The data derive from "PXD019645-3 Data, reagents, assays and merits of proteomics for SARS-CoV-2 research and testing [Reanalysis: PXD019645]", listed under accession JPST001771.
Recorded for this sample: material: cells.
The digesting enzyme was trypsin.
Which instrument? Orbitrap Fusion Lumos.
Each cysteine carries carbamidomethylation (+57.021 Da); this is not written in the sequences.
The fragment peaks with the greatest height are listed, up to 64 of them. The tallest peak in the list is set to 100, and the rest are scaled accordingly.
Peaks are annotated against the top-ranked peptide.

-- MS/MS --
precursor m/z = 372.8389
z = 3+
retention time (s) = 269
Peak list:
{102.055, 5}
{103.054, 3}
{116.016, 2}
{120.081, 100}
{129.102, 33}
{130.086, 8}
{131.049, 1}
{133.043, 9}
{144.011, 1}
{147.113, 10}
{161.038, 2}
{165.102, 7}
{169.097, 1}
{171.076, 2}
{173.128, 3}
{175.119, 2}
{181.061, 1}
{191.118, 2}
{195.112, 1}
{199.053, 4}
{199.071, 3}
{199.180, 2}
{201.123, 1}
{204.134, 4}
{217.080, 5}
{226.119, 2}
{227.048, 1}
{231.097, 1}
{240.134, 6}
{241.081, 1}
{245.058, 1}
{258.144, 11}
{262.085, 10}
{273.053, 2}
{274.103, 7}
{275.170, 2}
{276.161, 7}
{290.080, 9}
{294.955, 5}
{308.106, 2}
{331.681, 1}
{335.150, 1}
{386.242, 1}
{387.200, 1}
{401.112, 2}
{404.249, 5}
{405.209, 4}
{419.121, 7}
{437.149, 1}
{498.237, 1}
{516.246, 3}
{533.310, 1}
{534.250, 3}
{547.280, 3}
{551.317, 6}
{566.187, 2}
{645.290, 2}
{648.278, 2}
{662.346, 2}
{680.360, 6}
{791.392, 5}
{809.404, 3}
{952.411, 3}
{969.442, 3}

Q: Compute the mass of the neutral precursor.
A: Mass (neutral) 1115.495 Da, computed as (m/z − 1.00728) × 3.

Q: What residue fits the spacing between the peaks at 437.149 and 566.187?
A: The residue matching the gap of 129.038 is glutamate (E), residue mass 129.043.

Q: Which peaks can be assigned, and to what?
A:
102.06  E immonium
120.08  F immonium
129.10  y1-H2O
130.09  y1-NH3
133.04  C(cam) immonium
147.11  y1
258.14  y2-H2O
262.09  int. CE-CO
290.08  int. CE
308.11  b2
331.68  y5-H2O++
386.24  y3-H2O
401.11  int. CEE-H2O
404.25  y3
405.21  y6++
419.12  int. CEE
437.15  b3
533.31  y4-H2O
551.32  y4
566.19  b4
662.35  y5-H2O
680.36  y5
791.39  y6-H2O
809.40  y6
952.41  y7-NH3
969.44  y7

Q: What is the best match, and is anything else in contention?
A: FCEEFKEK, probability 99%

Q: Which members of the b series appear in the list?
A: b2, b3 and b4.

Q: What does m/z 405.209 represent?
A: That's y6++ at m/z 405.209, in other words the last 6 residues (EEFKEK), charge 2+.

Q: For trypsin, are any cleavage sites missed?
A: Cleavage did not occur after K6; the total is 1.